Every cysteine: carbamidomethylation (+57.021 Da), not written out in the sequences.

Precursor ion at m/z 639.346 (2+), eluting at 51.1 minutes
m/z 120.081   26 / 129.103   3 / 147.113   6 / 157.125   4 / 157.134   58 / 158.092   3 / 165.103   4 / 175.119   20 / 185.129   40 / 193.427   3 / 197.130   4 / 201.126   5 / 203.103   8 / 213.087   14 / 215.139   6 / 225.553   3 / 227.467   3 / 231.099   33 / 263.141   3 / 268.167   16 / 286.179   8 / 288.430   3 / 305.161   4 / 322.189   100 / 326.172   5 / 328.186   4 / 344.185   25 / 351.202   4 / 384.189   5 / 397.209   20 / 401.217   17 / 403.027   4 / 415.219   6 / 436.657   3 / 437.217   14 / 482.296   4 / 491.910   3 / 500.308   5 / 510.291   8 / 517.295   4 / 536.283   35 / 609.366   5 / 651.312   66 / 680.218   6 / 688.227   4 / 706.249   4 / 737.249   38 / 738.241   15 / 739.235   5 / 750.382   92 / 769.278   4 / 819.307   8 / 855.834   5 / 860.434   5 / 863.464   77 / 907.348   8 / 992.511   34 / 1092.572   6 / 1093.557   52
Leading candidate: ALTELVDVDFR [99%]
PTMs: none | Protein: Centrosomal protein of 72 kDa (CEP72, Q9P209) | Position in protein: 99-109 | Taxon: Homo sapiens | Neutral mass: 1276.677 Da
Interpreted peaks: Imm-F at 120.08, a2 at 157.13, y1-NH3 at 158.09, y1 at 175.12, b2 at 185.13, int. LT-H2O at 197.13, int. TE-CO at 203.10, int. TE-H2O at 213.09, int. LT at 215.14, int. TE at 231.10, b3-H2O at 268.17, b3 at 286.18, y2-NH3 at 305.16, y2 at 322.19, int. LTE-H2O at 326.17, int. LVD at 328.19, int. LTE at 344.19, b4-H2O at 397.21, b4 at 415.22, y3 at 437.22, b5-H2O at 510.29, y4 at 536.28, b6-H2O at 609.37, y5 at 651.31, y6 at 750.38, y7 at 863.46, y8 at 992.51, y9 at 1093.56

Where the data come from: The sample analysed here came from Homo sapiens. Fragmentation by HCD.